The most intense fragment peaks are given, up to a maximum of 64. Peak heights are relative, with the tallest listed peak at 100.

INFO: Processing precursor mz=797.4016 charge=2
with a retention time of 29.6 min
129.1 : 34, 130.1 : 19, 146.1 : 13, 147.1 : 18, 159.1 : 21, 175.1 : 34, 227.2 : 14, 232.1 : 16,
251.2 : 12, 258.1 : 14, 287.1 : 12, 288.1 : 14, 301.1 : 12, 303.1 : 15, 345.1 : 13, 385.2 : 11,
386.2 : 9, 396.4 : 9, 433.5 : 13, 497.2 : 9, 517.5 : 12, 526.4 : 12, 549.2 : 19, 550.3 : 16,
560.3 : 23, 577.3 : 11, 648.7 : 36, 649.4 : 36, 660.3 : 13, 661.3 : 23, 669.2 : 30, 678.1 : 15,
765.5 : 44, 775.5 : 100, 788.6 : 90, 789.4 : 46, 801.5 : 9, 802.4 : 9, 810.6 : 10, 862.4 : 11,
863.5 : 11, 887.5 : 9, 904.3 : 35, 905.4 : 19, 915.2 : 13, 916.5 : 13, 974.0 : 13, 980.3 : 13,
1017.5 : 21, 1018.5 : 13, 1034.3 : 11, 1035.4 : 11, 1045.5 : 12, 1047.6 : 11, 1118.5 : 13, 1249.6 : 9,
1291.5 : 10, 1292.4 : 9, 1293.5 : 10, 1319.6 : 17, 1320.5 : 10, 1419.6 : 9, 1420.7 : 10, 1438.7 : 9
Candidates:
- TGVSNTLENEFK[Acetyl]GR (highly likely, 85%)
Mods: acetylation on K12 | Precursor mass error: +5.8 ppm | Share of listed intensity explained: 45% | Cleavages seen: 8 of 13
What each peak is: y1 = 175.1, y2 = 232.1, y4 = 549.2, y10 = 1249.6, y11++ = 669.2, b2 = 159.1, b3 = 258.1, b4 = 345.1, b6 = 560.3, b9 = 916.5, b10 = 1045.5, b13 = 1419.6, y3-NH3 = 385.2, y5-H2O = 660.3, y5-NH3 = 661.3, y7-NH3 = 904.3, y8-NH3 = 1017.5, y9-NH3 = 1118.5, y11-NH3 = 1319.6, parent-H2O++ = 788.6, parent-NH3++ = 789.4, y7-NH3 isotope = 905.4, y8-NH3 isotope = 1018.5, y11-NH3 isotope = 1320.5, b13 isotope = 1420.7

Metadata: Digestion enzyme: trypsin. Measured on Orbitrap Fusion (HCD). Fragment m/z values are accurate only to about 0.5.